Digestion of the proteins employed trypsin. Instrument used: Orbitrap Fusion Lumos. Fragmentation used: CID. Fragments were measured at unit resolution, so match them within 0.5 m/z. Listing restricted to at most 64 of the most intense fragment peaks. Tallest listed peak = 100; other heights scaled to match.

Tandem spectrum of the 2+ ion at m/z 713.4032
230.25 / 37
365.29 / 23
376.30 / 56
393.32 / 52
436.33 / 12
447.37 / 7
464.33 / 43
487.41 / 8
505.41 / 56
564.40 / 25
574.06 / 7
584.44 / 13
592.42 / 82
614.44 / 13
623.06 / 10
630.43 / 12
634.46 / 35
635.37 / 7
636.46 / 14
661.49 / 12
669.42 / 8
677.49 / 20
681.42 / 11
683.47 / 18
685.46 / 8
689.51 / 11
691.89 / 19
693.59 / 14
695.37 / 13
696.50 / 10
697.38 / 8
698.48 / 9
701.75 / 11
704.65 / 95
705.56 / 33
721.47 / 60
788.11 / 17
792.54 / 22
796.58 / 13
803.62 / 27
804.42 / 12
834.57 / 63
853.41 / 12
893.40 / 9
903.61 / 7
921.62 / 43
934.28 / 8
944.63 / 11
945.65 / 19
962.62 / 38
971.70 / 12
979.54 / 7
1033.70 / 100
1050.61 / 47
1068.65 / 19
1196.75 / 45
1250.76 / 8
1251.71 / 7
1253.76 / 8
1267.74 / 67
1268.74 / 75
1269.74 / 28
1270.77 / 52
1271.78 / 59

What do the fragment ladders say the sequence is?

For precursor m/z 713.4032 and charge 2+: neutral mass 1424.792 Da.

y ladder (C-terminus first), start = water + proton (19.018):
y1 376.30: +357.28 = K(+229.16)
y2 505.41: +129.11 = E
y3 634.46: +129.05 = E
y4 721.47: +87.01 = S
y5 834.57: +113.10 = L/I
y6 962.62: +128.05 = Q
y7 1033.70: +71.08 = A
MH+ - last y ion: 392.10 = Y with the terminal +229.16

b-ion ladder, read starting at the N-terminus, from a single proton (1.007):
b1 393.32: +392.31 = Y with the terminal +229.16
b2 464.33: +71.01 = A
b3 592.42: +128.09 = Q
b5 792.54: +200.12 = possibly A + E, or L/I + S, or T + V (order not shown)
b6 921.62: +129.08 = E
b7 1050.61: +128.99 = E
Interval from the last b ion to the full peptide (MH+ less H2O): 357.18 = K(+229.16)

It matches [TMT6plex]-YAQLSEEK[TMT6plex], which is 1424.792 Da by calculation. Note that the steps do not separate L from I.

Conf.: 99%
Peak assignments: 376.30 = y1 | 505.41 = y2 | 634.46 = y3 | 721.47 = y4 | 834.57 = y5 | 962.62 = y6 | 1033.70 = y7 | 393.32 = b1 | 464.33 = b2 | 592.42 = b3 | 792.54 = b5 | 921.62 = b6 | 1050.61 = b7 | 487.41 = y2-H2O | 944.63 = y6-H2O | 945.65 = y6-NH3 | 447.37 = b2-NH3 | 903.61 = b6-H2O | 365.29 = a1 | 436.33 = a2 | 564.40 = a3 | 677.49 = a4 | 704.65 = prec-H2O 2+ | 635.37 = y3 M+1